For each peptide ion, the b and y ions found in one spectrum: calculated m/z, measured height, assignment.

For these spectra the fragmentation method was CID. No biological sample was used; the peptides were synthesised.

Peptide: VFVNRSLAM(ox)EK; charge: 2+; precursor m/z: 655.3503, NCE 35
247.144 (16.7) [b2]
276.155 (33.3) [y2]
423.191 (33.3) [y3]
494.228 (50.0) [y4]
532.282 (33.3) [y9++]
582.298 (33.3) [b10++]
605.816 (33.3) [y10++]
607.312 (16.7) [y5]
616.357 (50.0) [b5]
816.473 (66.7) [b7]
887.510 (100.0) [b8]
964.488 (33.3) [y8]
1034.545 (83.3) [b9]
1063.556 (50.0) [y9]
1163.588 (83.3) [b10]

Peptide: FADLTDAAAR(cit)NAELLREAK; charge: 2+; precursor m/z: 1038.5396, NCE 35
334.140 (7.0) [b3]
347.193 (2.0) [y3]
447.224 (4.0) [b4]
503.294 (18.0) [y4]
548.271 (5.0) [b5]
574.273 (2.0) [b11++]
600.838 (6.0) [y10++]
616.378 (12.0) [y5]
663.298 (24.0) [b6]
674.312 (3.0) [b13++]
707.394 (20.0) [y13++]
729.462 (38.0) [y6]
730.854 (11.0) [b14++]
734.336 (13.0) [b7]
764.908 (2.0) [y14++]
787.396 (11.0) [b15++]
805.373 (21.0) [b8]
815.431 (7.0) [y15++]
858.504 (29.0) [y7]
865.447 (4.0) [b16++]
871.973 (38.0) [y16++]
876.410 (30.0) [b9]
929.541 (35.0) [y8]
965.487 (5.0) [b18++]
1043.584 (100.0) [y9]
1147.538 (2.0) [b11]
1200.670 (16.0) [y10]
1218.575 (3.0) [b12]
1271.707 (22.0) [y11]
1342.744 (13.0) [y12]
1347.618 (4.0) [b13]
1413.781 (36.0) [y13]
1460.702 (3.0) [b14]
1528.808 (6.0) [y14]
1573.786 (3.0) [b15]
1629.855 (2.0) [y15]
1729.887 (3.0) [b16]
1858.929 (7.0) [b17]
1929.966 (3.0) [b18]

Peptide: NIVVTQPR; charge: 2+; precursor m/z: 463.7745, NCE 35
175.119 (4.0) [y1]
228.134 (37.0) [b2]
272.172 (14.0) [y2]
327.203 (31.0) [b3]
350.211 (4.0) [y6++]
400.230 (8.0) [y3]
406.753 (3.0) [y7++]
426.271 (14.0) [b4]
501.278 (21.0) [y4]
527.319 (4.0) [b5]
600.346 (47.0) [y5]
655.377 (9.0) [b6]
699.415 (100.0) [y6]
752.430 (1.0) [b7]

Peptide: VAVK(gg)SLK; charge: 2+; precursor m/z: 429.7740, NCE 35
147.113 (11.0) [y1]
171.113 (33.0) [b2]
260.197 (6.0) [y2]
270.181 (10.0) [b3]
344.721 (68.0) [y5++]
347.229 (21.0) [y3]
356.721 (2.0) [b6++]
380.240 (15.0) [y6++]
512.319 (15.0) [b4]
589.367 (51.0) [y4]
599.351 (6.0) [b5]
688.435 (100.0) [y5]
712.435 (25.0) [b6]
759.472 (19.0) [y6]

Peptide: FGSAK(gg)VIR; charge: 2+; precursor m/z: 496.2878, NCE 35
175.119 (27.0) [y1]
205.097 (18.0) [b2]
288.203 (40.0) [y2]
292.129 (13.0) [b3]
315.208 (12.0) [y4++]
350.727 (11.0) [y5++]
363.166 (6.0) [b4]
387.271 (52.0) [y3]
394.243 (100.0) [y6++]
422.754 (36.0) [y7++]
605.304 (24.0) [b5]
629.409 (57.0) [y4]
700.446 (36.0) [y5]
704.373 (24.0) [b6]
787.478 (33.0) [y6]
817.457 (38.0) [b7]
844.500 (22.0) [y7]

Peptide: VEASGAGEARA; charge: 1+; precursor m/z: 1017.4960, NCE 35
300.155 (2.0) [b3]
317.193 (7.0) [y3]
446.236 (1.0) [y4]
574.294 (2.0) [y6]
631.316 (4.0) [y7]
701.310 (5.0) [b8]
718.348 (8.0) [y8]
772.347 (7.0) [b9]
789.385 (100.0) [y9]
928.448 (14.0) [b10]

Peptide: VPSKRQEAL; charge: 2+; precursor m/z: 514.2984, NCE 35
197.128 (2.0) [b2]
372.722 (1.0) [y6++]
412.255 (1.0) [b4]
413.233 (6.0) [b7++]
416.238 (10.0) [y7++]
448.751 (14.0) [b8++]
464.764 (100.0) [y8++]
616.341 (4.0) [y5]
696.415 (1.0) [b6]
744.436 (2.0) [y6]
831.468 (12.0) [y7]
928.521 (2.0) [y8]

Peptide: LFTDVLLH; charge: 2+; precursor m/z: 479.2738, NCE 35
156.077 (13.0) [y1]
261.160 (44.0) [b2]
269.161 (10.0) [y2]
349.198 (2.0) [y6++]
362.207 (6.0) [b3]
382.245 (7.0) [y3]
422.732 (1.0) [y7++]
576.303 (4.0) [b5]
596.340 (8.0) [y5]
689.387 (4.0) [b6]
697.388 (100.0) [y6]
802.471 (2.0) [b7]
844.456 (4.0) [y7]

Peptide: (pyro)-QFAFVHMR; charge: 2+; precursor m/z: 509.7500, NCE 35
175.119 (7.0) [y1]
259.108 (2.0) [b2]
271.647 (5.0) [y4++]
306.159 (23.0) [y2]
330.145 (15.0) [b3]
345.181 (16.0) [y5++]
357.174 (1.0) [b6++]
380.700 (21.0) [y6++]
422.694 (6.0) [b7++]
443.218 (100.0) [y3]
454.234 (3.0) [y7++]
477.213 (57.0) [b4]
542.287 (60.0) [y4]
576.282 (7.0) [b5]
689.355 (12.0) [y5]
713.341 (17.0) [b6]
760.392 (6.0) [y6]
844.381 (5.0) [b7]

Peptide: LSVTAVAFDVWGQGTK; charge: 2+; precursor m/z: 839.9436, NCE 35
248.160 (1.0) [y2]
305.182 (9.0) [y3]
401.239 (2.0) [b4]
433.241 (11.0) [y4]
472.277 (7.0) [b5]
490.262 (56.0) [y5]
554.775 (3.0) [y10++]
571.345 (9.0) [b6]
604.309 (3.0) [y11++]
642.382 (13.0) [b7]
676.341 (47.0) [y6]
690.351 (4.0) [y13++]
739.886 (2.0) [y14++]
775.410 (25.0) [y7]
789.451 (9.0) [b8]
890.437 (53.0) [y8]
904.477 (12.0) [b9]
1003.546 (19.0) [b10]
1037.505 (90.0) [y9]
1108.542 (100.0) [y10]
1189.625 (26.0) [b11]
1207.611 (44.0) [y11]
1246.647 (8.0) [b12]
1278.648 (14.0) [y12]
1374.705 (22.0) [b13]
1379.695 (10.0) [y13]
1431.727 (4.0) [b14]
1532.774 (16.0) [b15]

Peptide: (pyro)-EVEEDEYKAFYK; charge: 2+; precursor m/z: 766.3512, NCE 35
310.176 (41.0) [y2]
340.150 (15.0) [b3]
410.224 (4.0) [y6++]
457.245 (42.0) [y3]
469.193 (14.0) [b4]
474.745 (8.0) [y7++]
502.714 (7.0) [b8++]
528.282 (87.0) [y4]
532.258 (39.0) [y8++]
538.233 (3.0) [b9++]
584.220 (32.0) [b5]
596.780 (62.0) [y9++]
656.377 (57.0) [y5]
661.301 (39.0) [y10++]
710.835 (4.0) [y11++]
713.262 (40.0) [b6]
819.440 (100.0) [y6]
876.326 (15.0) [b7]
948.483 (79.0) [y7]
1004.421 (4.0) [b8]
1063.510 (76.0) [y8]
1075.458 (43.0) [b9]
1192.552 (19.0) [y9]
1222.526 (43.0) [b10]
1321.595 (4.0) [y10]
1385.590 (9.0) [b11]

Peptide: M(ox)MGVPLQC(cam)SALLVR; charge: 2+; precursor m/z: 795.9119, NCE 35
279.083 (6.0) [b2]
336.105 (9.0) [b3]
387.271 (2.0) [y3]
435.173 (21.0) [b4]
500.355 (2.0) [y4]
578.829 (7.0) [y10++]
645.310 (1.0) [b6]
656.874 (1.0) [y12++]
658.425 (2.0) [y6]
773.368 (6.0) [b7]
818.455 (4.0) [y7]
933.399 (1.0) [b8]
946.514 (4.0) [y8]
1059.598 (1.0) [y9]
1091.468 (1.0) [b10]
1156.651 (100.0) [y10]
1204.552 (2.0) [b11]
1255.719 (1.0) [y11]
1312.741 (4.0) [y12]
1317.636 (2.0) [b12]
1416.705 (4.0) [b13]

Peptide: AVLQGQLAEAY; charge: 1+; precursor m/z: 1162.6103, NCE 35
469.277 (2.0) [b5]
566.282 (1.0) [y5]
597.336 (6.0) [b6]
694.341 (1.0) [y6]
710.420 (14.0) [b7]
751.362 (4.0) [y7]
781.457 (18.0) [b8]
879.421 (5.0) [y8]
910.499 (45.0) [b9]
981.536 (100.0) [b10]
992.505 (11.0) [y9]